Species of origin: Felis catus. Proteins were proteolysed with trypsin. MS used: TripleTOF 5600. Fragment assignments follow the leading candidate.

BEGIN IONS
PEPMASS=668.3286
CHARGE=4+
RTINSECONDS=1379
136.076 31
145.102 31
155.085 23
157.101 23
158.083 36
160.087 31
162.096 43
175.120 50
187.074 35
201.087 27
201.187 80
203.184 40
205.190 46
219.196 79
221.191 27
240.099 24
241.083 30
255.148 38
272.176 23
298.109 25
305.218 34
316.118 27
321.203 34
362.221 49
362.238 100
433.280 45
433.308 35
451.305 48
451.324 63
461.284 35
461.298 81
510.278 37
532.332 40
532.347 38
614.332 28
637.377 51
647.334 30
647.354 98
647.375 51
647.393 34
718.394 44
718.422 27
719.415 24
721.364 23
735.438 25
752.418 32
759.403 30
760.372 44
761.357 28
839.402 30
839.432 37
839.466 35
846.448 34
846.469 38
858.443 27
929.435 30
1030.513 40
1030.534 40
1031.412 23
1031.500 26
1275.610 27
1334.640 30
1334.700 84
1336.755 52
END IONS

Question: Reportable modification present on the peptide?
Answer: Yes, it is modified: an iTRAQ 8-plex tag on the N-terminus and an iTRAQ 8-plex tag on K21.

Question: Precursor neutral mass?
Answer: The m/z less the proton mass (1.00728), all multiplied by 4, is 2669.285 Da.

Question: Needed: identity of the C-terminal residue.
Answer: Residue: lysine (K).

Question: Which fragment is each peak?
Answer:
| m/z | ion |
|---|---|
| 451.32 | y1 +K[iTRAQ8plex] |
| 637.38 | y3 +GE |
| 752.42 | y4 +D |
| 839.43 | y5 +S |
| 362.24 | b1 +[iTRAQ8plex]-G |
| 461.30 | b2 +V |
| 532.35 | b3 +A |
| 647.38 | b4 +D |
| 718.39 | b5 +A |
| 846.47 | b6 +Q |
| 1275.61 | b10 |
| 433.31 | a2 |
| 316.12 | int DAE |

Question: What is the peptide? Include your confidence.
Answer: [iTRAQ8plex]-GVADAQQEGDAEEGAVSDGEK[iTRAQ8plex]
Certainty: high, 99%